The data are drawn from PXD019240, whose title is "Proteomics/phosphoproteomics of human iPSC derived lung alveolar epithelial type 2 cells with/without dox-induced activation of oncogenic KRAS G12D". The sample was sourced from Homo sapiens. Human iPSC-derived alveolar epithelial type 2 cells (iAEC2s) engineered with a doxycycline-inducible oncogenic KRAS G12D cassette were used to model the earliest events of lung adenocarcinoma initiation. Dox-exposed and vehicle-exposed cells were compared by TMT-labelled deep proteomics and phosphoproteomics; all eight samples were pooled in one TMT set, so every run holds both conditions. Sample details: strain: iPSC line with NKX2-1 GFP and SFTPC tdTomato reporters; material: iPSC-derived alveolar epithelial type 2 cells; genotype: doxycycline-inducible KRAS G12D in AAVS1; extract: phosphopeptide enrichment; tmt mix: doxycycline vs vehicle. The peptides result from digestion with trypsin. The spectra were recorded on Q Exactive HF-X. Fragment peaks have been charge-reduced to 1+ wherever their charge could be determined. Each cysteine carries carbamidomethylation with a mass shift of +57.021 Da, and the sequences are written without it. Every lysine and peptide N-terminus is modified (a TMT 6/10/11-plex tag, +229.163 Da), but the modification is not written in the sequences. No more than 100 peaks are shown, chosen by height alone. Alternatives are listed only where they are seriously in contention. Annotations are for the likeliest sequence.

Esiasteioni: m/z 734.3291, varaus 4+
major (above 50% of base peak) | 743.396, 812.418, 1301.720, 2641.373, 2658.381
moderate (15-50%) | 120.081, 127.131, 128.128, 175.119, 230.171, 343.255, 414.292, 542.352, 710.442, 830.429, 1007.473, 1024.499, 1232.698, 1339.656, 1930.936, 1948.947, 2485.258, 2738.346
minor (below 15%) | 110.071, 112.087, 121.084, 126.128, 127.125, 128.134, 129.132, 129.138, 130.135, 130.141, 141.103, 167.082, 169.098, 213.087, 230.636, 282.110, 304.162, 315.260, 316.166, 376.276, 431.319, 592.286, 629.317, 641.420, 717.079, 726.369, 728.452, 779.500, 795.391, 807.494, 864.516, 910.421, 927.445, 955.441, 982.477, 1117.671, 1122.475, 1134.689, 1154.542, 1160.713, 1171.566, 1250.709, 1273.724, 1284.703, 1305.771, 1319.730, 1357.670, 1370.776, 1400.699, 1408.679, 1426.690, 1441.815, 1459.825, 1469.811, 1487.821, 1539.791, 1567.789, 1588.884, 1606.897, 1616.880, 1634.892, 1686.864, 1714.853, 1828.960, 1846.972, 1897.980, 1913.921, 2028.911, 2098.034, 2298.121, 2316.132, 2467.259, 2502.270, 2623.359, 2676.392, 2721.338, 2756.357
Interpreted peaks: y1 +R (175.119) | y2 +E (304.162) | y3^2+ +R (230.636) | y5 +PW (743.396) | y8 +PDS[+79.9663] (1122.475) | b1 +I (343.255) | b2 +A (414.292) | b3 +Q (542.352) | b4 +V (641.420) | b15^2+ (955.441) | y4-NH3 (629.317) | y5-NH3 (726.369) | y6-H3PO4 (812.418) | y7-H3PO4 (927.445) | y8-H3PO4 (1024.499) | y9-H3PO4 (1171.566) | y11-H3PO4 (1339.656) | y17-H3PO4 (2028.911) | b5-H3PO4 (710.442) | b6-H3PO4 (807.494) | b7-H3PO4 (864.516) | b9-H3PO4 (1117.671) | b10-H3PO4 (1232.698) | b13-H3PO4 (1567.789) | b14-H3PO4 (1714.853) | a1 (315.260) | internal PA-CO (141.103) | internal PA (169.098) | internal PD (213.087) | internal PAF (316.166) | immonium R-NH3 (112.087) | immonium F (120.081) | intact tag (230.171) | reporter (126.128) | reporter (127.125) | reporter (127.131) | reporter (128.128) | reporter (128.134) | reporter (129.132) | reporter (129.138) | reporter (130.135) | reporter (130.141) | immonium F iso1 (121.084)
Candidates, best first: {"IAQVS[+79.9663]PGPRDS[+79.9663]PAFPDS[+79.9663]PWRER": "probable, 85%", "something unlisted": "outside chance, 15%"}
Modified residues: phosphorylation on S5, phosphorylation on S11 and phosphorylation on S17 | Molecular formula: C117[13C]4H188N34[15N]O44P3 | Intensity explained: 50% | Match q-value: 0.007 | From protein: Inner centromere protein (INCENP, Q9NQS7) | Protein positions: 259-280 | Measured neutral mass: 2933.287 Da